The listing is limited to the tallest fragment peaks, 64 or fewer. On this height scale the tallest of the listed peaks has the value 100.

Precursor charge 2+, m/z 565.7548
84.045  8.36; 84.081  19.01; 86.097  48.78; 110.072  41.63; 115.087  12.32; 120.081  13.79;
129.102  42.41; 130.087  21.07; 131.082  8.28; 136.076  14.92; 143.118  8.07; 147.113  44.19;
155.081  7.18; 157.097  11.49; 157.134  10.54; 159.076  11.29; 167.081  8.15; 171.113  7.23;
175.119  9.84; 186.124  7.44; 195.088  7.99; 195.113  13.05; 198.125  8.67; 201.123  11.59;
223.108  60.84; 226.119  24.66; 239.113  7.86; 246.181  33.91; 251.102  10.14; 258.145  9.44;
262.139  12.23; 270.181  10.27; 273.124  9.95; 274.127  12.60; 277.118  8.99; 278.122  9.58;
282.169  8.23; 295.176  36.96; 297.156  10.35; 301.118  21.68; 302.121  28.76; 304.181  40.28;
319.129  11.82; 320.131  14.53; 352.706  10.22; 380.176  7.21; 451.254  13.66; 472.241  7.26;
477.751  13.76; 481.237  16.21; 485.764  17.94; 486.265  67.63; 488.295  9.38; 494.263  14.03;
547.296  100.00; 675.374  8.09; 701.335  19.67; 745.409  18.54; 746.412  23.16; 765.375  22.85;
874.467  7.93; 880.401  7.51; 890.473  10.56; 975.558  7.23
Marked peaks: 147.113 (y(1) +K) | 765.375 (y(7)) | 880.401 (y(8) +D) | 251.102 (b(2) +SY) | 129.102 (y(1)-H2O) | 130.087 (y(1)-NH3) | 258.145 (y(2)-H2O) | 223.108 (a(2)) | 84.045 (immonium E-H2O) | 84.081 (immonium K-NH3) | 120.081 (immonium F) | 136.076 (immonium Y)
Interpretation: SYDPFASSEK
Estimated confidence: 90%
Alternative assignments: none
Modified residues: none
Matched intensity: 23%
Bonds covered: 3 of 9
Protein match: Inositol polyphosphate multikinase (Ipmk, Q7TT16)
Residues: 134-143

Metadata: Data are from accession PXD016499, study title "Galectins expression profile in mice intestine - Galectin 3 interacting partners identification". Biological source: Mus musculus. Sample details: strain: C57BL/6; material: jejunum enterocytes. Protein cleavage by trypsin. MS2 fragmentation method: HCD.